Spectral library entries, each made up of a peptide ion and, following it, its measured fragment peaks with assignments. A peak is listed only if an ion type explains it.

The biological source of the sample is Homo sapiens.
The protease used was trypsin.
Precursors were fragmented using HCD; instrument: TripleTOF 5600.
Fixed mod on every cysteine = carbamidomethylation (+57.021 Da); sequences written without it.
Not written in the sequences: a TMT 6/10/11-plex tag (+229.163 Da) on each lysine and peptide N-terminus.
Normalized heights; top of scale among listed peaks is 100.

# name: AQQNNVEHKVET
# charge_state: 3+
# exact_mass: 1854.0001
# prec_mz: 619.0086
Ion m/z | rel. int. | assignment
:--- | :--- | :---
110.071 | 38.2 | immonium H
230.170 | 100.0 | cleaved tag
301.208 | 22.5 | b1
401.272 | 7.2 | a2
429.266 | 33.9 | b2
557.327 | 36.2 | b3
671.367 | 32.3 | b4
705.432 | 19.5 | y4
757.421 | 8.7 | a5
768.380 | 12.1 | b5-NH3
785.411 | 44.0 | b5
842.487 | 10.6 | y5
971.540 | 13.9 | y6
1013.518 | 9.3 | b7
1014.515 | 9.7 | b7 M+1
END
Posterior probability: 0.99